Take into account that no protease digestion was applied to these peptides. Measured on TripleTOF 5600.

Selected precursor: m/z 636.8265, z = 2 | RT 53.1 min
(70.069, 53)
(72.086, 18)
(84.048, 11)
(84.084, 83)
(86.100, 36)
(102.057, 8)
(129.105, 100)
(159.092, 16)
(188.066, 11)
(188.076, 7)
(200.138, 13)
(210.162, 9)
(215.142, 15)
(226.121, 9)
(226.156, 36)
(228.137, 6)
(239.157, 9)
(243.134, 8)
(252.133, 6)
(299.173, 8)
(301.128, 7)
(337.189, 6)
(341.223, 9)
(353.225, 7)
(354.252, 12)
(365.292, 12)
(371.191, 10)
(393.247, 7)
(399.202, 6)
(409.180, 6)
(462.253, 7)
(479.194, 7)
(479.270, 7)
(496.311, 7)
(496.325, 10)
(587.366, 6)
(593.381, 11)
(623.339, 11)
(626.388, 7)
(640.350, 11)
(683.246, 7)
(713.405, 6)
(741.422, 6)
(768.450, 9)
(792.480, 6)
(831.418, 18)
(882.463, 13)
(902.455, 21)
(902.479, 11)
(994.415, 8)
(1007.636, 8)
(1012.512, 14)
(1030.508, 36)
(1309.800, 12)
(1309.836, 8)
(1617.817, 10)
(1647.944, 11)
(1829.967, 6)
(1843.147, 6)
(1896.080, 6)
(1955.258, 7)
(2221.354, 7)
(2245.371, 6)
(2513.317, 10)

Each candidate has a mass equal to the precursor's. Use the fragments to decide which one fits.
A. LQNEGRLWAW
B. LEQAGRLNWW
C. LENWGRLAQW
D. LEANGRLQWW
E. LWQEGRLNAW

B, which is LEQAGRLNWW.

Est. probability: 99%
Assignments: y6 831.418 | y7 +A 902.455 | y8 +Q 1030.508 | b2 +LE 243.134 | b3 +Q 371.191 | b7 768.450 | b8 +N 882.463 | a2 215.142 | Imm-W 159.092